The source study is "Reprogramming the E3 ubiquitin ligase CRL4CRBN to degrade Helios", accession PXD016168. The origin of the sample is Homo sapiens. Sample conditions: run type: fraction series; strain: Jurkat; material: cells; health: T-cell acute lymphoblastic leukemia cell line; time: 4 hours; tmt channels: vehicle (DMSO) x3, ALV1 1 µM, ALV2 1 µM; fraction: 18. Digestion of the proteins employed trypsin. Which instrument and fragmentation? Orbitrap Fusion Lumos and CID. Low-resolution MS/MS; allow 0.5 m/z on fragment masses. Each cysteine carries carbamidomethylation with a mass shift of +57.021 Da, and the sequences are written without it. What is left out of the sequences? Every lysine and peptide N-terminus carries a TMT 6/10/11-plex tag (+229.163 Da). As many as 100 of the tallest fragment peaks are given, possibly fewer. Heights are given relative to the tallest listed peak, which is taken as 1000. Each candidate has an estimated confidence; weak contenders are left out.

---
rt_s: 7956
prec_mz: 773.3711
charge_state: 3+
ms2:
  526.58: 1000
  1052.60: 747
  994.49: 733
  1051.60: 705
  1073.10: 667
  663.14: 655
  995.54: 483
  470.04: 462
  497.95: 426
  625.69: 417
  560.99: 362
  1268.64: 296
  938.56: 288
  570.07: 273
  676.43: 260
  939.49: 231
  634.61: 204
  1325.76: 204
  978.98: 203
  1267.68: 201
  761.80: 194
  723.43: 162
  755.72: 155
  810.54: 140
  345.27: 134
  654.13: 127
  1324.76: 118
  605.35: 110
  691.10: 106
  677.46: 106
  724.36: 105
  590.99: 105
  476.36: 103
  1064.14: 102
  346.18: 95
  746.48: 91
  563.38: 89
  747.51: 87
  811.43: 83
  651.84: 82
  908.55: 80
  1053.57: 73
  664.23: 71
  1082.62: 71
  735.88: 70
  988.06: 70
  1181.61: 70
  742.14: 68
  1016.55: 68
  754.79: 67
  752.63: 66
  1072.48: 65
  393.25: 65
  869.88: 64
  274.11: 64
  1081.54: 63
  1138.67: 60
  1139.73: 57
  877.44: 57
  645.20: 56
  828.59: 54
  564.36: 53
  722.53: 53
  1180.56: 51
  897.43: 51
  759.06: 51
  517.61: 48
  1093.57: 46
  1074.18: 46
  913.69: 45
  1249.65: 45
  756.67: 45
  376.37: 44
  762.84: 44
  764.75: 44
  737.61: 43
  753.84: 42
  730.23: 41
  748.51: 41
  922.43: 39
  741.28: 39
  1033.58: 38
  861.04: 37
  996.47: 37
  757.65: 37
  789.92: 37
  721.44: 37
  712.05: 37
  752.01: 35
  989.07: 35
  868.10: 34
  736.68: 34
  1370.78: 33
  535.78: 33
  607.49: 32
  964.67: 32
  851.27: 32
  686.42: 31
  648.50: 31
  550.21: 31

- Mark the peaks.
  526.58: y10 2+
994.49: y9
1051.60: b7 or y10
663.14: b10 2+
995.54: y9 isotope
470.04: b6 2+
497.95: y9 2+
938.56: b6
570.07: b8 2+
676.43: b4
634.61: b9 2+ or y12 2+
1267.68: b9 or y12
723.43: y6
810.54: y7
345.27: y3
654.13: b10-H2O 2+
1324.76: b10
605.35: b3
691.10: y13 2+
677.46: b4 isotope
590.99: y11 2+
476.36: y4
563.38: y5
811.43: y7 isotope
393.25: b1
1138.67: b8
1180.56: y11
897.43: y8

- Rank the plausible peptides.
  YPDAVYLSEGPSSCSMGIR
How sure: 99%
Alternatives: none